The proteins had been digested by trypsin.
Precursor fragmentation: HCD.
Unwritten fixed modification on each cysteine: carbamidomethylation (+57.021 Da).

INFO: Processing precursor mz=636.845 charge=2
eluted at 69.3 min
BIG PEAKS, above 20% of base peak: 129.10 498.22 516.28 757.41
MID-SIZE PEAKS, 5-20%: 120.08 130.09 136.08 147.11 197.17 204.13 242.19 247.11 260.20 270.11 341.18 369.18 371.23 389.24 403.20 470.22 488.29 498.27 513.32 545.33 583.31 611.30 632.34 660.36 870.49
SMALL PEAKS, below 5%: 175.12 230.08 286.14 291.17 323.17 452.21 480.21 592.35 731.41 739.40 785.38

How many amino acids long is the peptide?
It has 11 residues.

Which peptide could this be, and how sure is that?
[Gln->pyro-Glu]-QYKLPDGVEIK
P(correct): 99%

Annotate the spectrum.
y1-H2O at 129.10, y7 at 757.41, b4 at 516.28, int. PDGVE at 498.22, y1 at 147.11, b4-H2O at 498.27, int. PDGVEI at 611.30, a4 at 488.29, y2 at 260.20, y1-NH3 at 130.09, y5 at 545.33, imm. Y at 136.08, int. PDGV at 369.18, y3-H2O at 371.23, y8 at 870.49, int. PDG at 270.11, y3 at 389.24, b3 at 403.20, a2 at 247.11, y6 at 660.36, y2-H2O at 242.19, y7-H2O at 739.40, int. GVE at 286.14, b7 at 785.38